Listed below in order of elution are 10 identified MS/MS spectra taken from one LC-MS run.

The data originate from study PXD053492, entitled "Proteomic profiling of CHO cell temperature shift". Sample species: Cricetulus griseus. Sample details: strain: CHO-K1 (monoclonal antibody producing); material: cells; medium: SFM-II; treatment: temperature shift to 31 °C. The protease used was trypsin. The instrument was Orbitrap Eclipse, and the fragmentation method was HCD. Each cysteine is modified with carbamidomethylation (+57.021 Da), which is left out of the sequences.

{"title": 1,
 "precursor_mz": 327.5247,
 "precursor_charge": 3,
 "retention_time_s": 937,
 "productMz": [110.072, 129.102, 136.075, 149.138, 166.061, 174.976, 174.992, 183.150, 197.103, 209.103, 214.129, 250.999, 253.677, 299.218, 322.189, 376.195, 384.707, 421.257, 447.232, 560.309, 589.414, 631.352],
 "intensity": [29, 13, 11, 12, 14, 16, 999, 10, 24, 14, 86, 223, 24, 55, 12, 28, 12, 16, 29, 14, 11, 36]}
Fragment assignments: {"631.352": "y(6)", "447.232": "y(4)", "110.072": "immonium H", "376.195": "y(3)", "421.257": "b(4)", "560.309": "y(5)", "384.707": "y(7)^2+"}
Candidate peptides:
#1 VIHAIANSR	0.90
PTMs: none
Chemical formula: C42H73N15O12
Calculated mass: 979.5563 Da
Mass error: -4.1 ppm
Explained intensity: 10%
Source protein: Poly(A)-specific ribonuclease PARN (Parn, A0A9J7GF52)
Taxon: Cricetulus griseus
Neutral mass: 979.552 Da

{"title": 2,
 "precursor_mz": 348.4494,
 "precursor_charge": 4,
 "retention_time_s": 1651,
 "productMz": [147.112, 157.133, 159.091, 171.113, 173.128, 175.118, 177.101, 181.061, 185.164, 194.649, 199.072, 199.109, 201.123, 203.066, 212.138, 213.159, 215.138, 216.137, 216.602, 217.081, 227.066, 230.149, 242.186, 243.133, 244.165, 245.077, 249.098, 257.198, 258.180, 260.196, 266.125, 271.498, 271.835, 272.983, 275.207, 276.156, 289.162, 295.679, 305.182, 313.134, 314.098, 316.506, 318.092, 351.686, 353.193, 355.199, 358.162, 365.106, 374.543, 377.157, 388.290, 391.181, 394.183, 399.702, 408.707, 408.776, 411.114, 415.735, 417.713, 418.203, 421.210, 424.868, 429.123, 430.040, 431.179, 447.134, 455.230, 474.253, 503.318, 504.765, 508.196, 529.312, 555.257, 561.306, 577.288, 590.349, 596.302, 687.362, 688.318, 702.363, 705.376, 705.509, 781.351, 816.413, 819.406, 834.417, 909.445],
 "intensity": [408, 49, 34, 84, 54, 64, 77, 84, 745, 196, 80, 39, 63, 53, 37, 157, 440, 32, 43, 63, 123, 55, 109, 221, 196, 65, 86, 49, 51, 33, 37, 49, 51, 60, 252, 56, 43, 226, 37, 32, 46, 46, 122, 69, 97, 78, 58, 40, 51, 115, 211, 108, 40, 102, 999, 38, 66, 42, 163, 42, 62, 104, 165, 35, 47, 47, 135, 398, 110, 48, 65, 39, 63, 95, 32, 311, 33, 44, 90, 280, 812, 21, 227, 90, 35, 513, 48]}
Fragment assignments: {"781.351": "y(6)", "455.230": "y(7)^2+", "242.186": "a(3)", "391.181": "y(6)^2+", "561.306": "y(9)^2+", "171.113": "b(2)", "175.118": "y(1)", "555.257": "y(4)", "374.543": "y(9)^3+", "909.445": "y(7)", "504.765": "y(8)^2+", "289.162": "y(2)", "418.203": "y(3)"}
Candidate peptides:
#1 VAVLVKPEHENR	0.90
PTMs: none
Chemical formula: C61H103N19O18
Calculated mass: 1389.7728 Da
Mass error: -3.1 ppm
Explained intensity: 10%
Neutral mass: 1389.768 Da

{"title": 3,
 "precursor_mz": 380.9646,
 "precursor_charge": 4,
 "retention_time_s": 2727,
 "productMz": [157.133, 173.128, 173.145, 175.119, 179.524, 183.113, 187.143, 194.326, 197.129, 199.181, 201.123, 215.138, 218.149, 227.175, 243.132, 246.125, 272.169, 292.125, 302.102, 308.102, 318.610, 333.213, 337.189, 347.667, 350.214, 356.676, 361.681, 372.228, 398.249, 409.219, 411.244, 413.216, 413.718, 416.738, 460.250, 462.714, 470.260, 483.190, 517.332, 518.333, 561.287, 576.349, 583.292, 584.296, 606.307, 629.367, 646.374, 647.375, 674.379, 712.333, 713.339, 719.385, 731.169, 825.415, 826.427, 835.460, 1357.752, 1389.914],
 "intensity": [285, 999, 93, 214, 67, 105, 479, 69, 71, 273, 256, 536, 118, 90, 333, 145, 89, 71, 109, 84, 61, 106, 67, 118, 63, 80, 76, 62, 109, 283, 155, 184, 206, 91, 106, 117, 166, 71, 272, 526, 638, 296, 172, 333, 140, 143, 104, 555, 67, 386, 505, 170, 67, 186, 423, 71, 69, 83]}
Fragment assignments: {"215.138": "a(2)", "712.333": "y(5)", "243.132": "b(2)", "825.415": "y(6)", "413.216": "y(6)^2+", "583.292": "y(4)", "347.667": "y(5)-18^2+", "356.676": "y(5)^2+"}
Candidate peptides:
#1 ELLLNLIEYLCK	0.90
PTMs: only the fixed ones
Chemical formula: C70H117N15O20S
Calculated mass: 1519.8320 Da
Mass error: -1.8 ppm
Explained intensity: 17%
Neutral mass: 1519.829 Da

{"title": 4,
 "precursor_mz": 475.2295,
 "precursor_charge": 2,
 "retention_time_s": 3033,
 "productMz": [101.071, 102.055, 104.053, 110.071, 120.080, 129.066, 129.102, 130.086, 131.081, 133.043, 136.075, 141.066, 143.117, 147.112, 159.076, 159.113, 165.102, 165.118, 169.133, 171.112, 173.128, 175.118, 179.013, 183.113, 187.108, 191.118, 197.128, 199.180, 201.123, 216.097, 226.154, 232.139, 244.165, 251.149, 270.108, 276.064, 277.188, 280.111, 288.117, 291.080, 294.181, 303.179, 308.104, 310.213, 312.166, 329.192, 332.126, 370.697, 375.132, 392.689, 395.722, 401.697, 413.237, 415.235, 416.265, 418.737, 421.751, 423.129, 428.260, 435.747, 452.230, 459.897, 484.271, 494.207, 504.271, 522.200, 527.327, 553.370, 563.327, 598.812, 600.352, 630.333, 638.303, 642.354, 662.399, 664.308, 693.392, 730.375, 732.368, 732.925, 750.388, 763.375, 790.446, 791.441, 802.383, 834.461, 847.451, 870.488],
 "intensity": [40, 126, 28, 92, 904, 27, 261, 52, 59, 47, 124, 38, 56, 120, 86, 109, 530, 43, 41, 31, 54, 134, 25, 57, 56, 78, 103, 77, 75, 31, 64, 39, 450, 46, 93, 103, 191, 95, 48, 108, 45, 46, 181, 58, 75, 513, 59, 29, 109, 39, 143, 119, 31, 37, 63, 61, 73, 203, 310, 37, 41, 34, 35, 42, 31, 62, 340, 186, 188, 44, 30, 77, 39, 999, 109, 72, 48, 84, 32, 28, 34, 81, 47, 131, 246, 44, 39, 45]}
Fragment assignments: {"642.354": "y(6)", "120.080": "immonium F", "329.192": "y(3)", "527.327": "y(5)", "428.260": "y(4)", "802.383": "y(7)", "423.129": "b(3)", "308.104": "b(2)", "175.118": "y(1)", "401.697": "y(7)^2+", "375.132": "int CDV", "197.128": "int VP", "276.064": "int CD", "280.111": "a(2)", "312.166": "y(3)-17", "522.200": "b(4)", "133.043": "immonium C(cam)", "494.207": "a(4)", "169.133": "int VP-28", "392.689": "y(7)-18^2+", "232.139": "y(2)"}
Candidate peptides:
#1 FCDVVPGR	0.99
PTMs: only the fixed ones
Chemical formula: C41H64N12O12S
Calculated mass: 948.4487 Da
Mass error: -4.5 ppm
Explained intensity: 46%
Neutral mass: 948.444 Da

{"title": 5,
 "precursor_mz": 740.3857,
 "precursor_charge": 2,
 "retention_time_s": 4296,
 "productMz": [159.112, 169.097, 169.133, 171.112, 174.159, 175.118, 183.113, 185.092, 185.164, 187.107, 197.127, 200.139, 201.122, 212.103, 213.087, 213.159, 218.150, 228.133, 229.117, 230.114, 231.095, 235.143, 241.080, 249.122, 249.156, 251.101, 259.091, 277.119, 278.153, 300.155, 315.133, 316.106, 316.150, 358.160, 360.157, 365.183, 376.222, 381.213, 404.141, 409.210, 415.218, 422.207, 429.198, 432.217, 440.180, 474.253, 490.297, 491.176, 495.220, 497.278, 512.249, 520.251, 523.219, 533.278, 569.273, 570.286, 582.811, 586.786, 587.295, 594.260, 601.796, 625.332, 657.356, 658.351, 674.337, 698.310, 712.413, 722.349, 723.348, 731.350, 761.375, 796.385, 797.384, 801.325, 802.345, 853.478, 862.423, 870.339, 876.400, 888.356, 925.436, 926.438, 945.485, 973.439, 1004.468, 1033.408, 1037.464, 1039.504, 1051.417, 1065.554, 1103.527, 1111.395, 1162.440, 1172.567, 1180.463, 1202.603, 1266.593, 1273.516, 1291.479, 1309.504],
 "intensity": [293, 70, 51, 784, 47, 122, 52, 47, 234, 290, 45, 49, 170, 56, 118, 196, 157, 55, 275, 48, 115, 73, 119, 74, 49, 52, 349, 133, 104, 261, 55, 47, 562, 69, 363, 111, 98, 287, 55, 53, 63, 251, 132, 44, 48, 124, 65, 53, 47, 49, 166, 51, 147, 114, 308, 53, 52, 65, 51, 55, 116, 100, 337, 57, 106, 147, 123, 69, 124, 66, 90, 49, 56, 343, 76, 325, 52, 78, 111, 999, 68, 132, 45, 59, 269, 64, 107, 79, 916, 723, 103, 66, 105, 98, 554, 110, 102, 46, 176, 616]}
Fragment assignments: {"1065.554": "y(11)", "316.150": "b(3)", "657.356": "y(7)", "853.478": "y(9)", "159.112": "a(2)", "187.107": "b(2)", "533.278": "y(11)^2+", "169.097": "b(2)-18", "415.218": "b(4)", "582.811": "y(12)^2+"}
Candidate peptides:
#1 SVEVPDPVPAGEVGK	0.90
PTMs: none
Chemical formula: C65H106N16O23
Calculated mass: 1478.7617 Da
Mass error: -3.3 ppm
Explained intensity: 18%
Source protein: Protein-glutamine gamma-glutamyltransferase 2 (Tgm2, G3GXZ0)
Taxon: Cricetulus griseus
Neutral mass: 1478.757 Da
Apparently also in the isolation window: VLYVQDSLEGEAR [z=2] - y(1) 175.118, b(2) 213.159, b(3) 376.222, y(4) 432.217, y(7) 761.375, y(8) 876.400, y(9) 1004.468, y(10) 1103.527, y(11) 1266.593

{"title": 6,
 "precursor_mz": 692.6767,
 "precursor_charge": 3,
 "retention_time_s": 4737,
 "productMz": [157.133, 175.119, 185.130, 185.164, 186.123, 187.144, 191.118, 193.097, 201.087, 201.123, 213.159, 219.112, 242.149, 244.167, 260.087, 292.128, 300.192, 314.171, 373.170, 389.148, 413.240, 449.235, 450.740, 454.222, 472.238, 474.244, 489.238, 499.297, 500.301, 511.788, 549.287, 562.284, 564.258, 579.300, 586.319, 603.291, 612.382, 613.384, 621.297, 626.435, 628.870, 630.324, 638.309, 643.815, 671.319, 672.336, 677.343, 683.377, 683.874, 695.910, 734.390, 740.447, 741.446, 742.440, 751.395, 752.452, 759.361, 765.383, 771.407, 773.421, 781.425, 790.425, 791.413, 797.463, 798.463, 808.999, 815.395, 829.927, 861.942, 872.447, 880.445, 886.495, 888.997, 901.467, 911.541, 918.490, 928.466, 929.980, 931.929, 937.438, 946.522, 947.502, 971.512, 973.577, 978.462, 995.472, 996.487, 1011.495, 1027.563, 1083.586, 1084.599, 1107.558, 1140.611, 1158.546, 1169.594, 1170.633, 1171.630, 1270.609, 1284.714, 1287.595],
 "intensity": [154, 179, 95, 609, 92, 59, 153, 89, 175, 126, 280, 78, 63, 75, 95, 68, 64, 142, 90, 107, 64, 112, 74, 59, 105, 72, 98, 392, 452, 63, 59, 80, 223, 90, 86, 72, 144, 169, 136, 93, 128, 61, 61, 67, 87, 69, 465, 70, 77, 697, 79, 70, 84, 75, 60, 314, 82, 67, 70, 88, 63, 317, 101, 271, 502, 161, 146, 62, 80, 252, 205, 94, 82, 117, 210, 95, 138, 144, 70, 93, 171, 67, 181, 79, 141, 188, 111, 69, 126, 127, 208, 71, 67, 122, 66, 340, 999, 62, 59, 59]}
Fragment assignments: {"677.343": "y(6)", "790.425": "y(7)", "564.258": "y(5)", "880.445": "b(8)", "995.472": "b(9)", "978.462": "b(9)-17", "621.297": "b(6)-17", "1158.546": "b(10)", "901.467": "y(8)-17", "449.235": "y(4)", "489.238": "b(9)-18^2+", "918.490": "y(8)", "734.390": "b(7)-17", "450.740": "y(8)-18^2+", "643.815": "b(11)^2+", "751.395": "b(7)"}
Candidate peptides:
#1 QTGHTLLEDYQIIDSSQK	0.90
PTMs: none
Chemical formula: C89H142N24O33
Calculated mass: 2075.0171 Da
Mass error: -4.3 ppm
Explained intensity: 17%
Neutral mass: 2075.008 Da
Apparently also in the isolation window: VLSGDLGQLPAGVR [z=2] - y(1) 175.119, b(2) 213.159, b(3) 300.192, b(5) 472.238, y(5) 499.297, y(6) 612.382, y(8) 797.463

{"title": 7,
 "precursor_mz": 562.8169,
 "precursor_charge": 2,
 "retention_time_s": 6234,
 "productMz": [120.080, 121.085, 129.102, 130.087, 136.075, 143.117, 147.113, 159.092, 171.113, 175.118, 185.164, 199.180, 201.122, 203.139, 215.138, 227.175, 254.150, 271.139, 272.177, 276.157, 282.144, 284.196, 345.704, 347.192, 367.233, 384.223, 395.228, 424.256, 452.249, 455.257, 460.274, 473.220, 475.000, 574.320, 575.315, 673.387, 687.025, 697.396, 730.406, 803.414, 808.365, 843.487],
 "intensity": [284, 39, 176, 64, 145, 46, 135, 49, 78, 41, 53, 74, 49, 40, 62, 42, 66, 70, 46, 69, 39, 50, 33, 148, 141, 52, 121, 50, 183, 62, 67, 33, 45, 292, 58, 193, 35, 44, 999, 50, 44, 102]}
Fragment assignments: {"730.406": "y(7)", "574.320": "y(5)", "673.387": "y(6)", "452.249": "b(5)", "129.102": "y(1)-18", "347.192": "y(3)", "367.233": "a(4)", "147.113": "y(1)", "395.228": "b(4)", "843.487": "y(8)", "171.113": "int GL", "199.180": "int LL-28", "271.139": "int GVN", "276.157": "y(2)", "460.274": "y(4)", "254.150": "a(3)", "130.087": "y(1)-17", "384.223": "int LGVN", "284.196": "int GLL", "424.256": "a(5)", "143.117": "int GL-28", "227.175": "int LL", "282.144": "b(3)"}
Candidate peptides:
#1 (pyro)-QGLLGVNIAEK	0.99
PTMs: cyclisation to pyroglutamate on the N-terminus
Chemical formula: C50H85N13O16
Calculated mass: 1123.6237 Da
Mass error: -4.0 ppm
Explained intensity: 73%
Source protein: Long-chain specific acyl-CoA dehydrogenase, mitochondrial (Acadl, A0A061IJV6)
Taxon: Cricetulus griseus
Neutral mass: 1123.619 Da

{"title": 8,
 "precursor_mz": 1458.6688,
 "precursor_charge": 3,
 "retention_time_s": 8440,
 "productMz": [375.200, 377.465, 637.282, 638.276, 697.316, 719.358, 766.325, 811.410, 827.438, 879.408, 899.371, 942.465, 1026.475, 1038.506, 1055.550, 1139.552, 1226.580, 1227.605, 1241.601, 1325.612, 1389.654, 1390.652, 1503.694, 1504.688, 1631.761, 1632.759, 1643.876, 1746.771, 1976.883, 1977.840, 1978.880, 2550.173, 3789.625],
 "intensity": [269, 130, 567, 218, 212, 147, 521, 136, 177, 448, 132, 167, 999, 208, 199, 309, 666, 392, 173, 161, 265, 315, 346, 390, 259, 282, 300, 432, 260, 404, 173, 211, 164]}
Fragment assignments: {"1026.475": "y(8)", "1226.580": "y(10)", "637.282": "y(5)", "766.325": "y(6)", "879.408": "y(7)", "1746.771": "y(14)", "1504.688": "y(12) iso1", "1503.694": "y(12)", "1390.652": "y(11) iso1", "1139.552": "y(9)", "1632.759": "y(13) iso1", "375.200": "y(3)", "1389.654": "y(11)", "1976.883": "y(16)", "1631.761": "y(13)", "697.316": "b(6)-17", "1038.506": "b(9)-17", "1055.550": "b(9)", "827.438": "b(7)", "1241.601": "b(11)", "942.465": "b(8)", "1325.612": "b(12)-17"}
Candidate peptides:
#1 QLETNQLDIDATLEELSVQQETEDQNYSIFLEMMEAR	0.90
PTMs: none
Chemical formula: C185H293N47O71S2
Calculated mass: 4373.0203 Da
Mass error: -8.2 ppm
Explained intensity: 76%
Neutral mass: 4372.985 Da

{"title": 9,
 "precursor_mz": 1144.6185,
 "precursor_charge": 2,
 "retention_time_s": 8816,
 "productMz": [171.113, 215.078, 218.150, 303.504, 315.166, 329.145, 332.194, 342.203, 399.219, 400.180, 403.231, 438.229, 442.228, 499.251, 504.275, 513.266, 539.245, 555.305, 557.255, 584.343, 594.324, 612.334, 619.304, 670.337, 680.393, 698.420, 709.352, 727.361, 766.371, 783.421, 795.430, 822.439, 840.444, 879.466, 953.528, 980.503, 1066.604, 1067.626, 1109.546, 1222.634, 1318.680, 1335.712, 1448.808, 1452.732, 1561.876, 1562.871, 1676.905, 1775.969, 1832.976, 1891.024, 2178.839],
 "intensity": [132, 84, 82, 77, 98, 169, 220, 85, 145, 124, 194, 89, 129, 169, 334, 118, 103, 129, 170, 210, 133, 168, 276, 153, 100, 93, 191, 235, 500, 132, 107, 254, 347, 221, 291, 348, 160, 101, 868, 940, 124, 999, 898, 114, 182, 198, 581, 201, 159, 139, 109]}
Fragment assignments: {"1335.712": "y(12)", "1222.634": "y(11)", "1448.808": "y(13)", "1109.546": "y(10)", "1676.905": "y(15)", "766.371": "y(7)", "980.503": "y(9)", "840.444": "b(9)", "504.275": "y(5)", "953.528": "b(10)", "619.304": "y(6)", "822.439": "b(9)-18", "727.361": "b(8)", "332.194": "y(3)", "584.343": "a(7)", "1775.969": "y(16)", "1562.871": "y(14) iso1", "403.231": "y(4)", "709.352": "b(8)-18", "1561.876": "y(14)", "329.145": "int DGGV", "612.334": "b(7)", "1066.604": "b(11)", "399.219": "b(4)", "594.324": "b(7)-18", "171.113": "b(2)", "1318.680": "y(12)-17", "513.266": "b(6)", "315.166": "y(3)-17", "438.229": "b(5)-18", "342.203": "int LLD", "218.150": "y(2)"}
Candidate peptides:
#1 GLLDGGVDILLIETIFDTANAK	0.99
PTMs: none
Chemical formula: C103H170N24O34
Calculated mass: 2287.2311 Da
Mass error: -3.8 ppm
Explained intensity: 80%
Source protein: Methionine synthase (Mtr, G3HWD4)
Taxon: Cricetulus griseus
Neutral mass: 2287.222 Da

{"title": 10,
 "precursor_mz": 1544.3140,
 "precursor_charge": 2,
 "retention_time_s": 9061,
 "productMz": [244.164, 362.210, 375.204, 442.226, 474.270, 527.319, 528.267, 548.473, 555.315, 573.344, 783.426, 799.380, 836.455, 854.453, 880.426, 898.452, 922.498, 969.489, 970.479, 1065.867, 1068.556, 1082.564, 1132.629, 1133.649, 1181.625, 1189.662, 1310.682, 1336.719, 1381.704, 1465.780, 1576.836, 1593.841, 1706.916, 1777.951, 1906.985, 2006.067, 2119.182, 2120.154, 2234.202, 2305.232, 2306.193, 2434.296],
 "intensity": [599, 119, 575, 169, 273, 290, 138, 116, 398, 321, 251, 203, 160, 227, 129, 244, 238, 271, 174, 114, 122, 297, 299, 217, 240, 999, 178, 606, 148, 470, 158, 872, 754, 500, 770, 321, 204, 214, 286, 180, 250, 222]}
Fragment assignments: {"1189.662": "y(11)", "1593.841": "y(14)", "1906.985": "y(17)", "1706.916": "y(15)", "1336.719": "y(12)", "244.164": "y(2)", "375.204": "y(3)", "1777.951": "y(16)", "1465.780": "y(13)", "555.315": "b(6)", "573.344": "y(5)", "2006.067": "y(18)", "1132.629": "y(10)", "1082.564": "b(11)", "527.319": "a(6)", "2234.202": "y(20)", "474.270": "y(4)", "969.489": "b(10)", "783.426": "b(8)", "1181.625": "b(12)", "922.498": "y(8)", "854.453": "b(9)", "2434.296": "y(22)", "2119.182": "y(19)", "2305.232": "y(21)", "1310.682": "b(13)", "442.226": "int EALQ", "836.455": "b(9)-18", "1576.836": "y(14)-17", "1381.704": "b(14)", "362.210": "int YVV"}
Candidate peptides:
#1 GLIDGVVEADLVEALQEFGPISYVVVMPK	0.99
PTMs: none
Chemical formula: C142H227N31O43S
Calculated mass: 3086.6250 Da
Mass error: -3.7 ppm
Explained intensity: 86%
Neutral mass: 3086.613 Da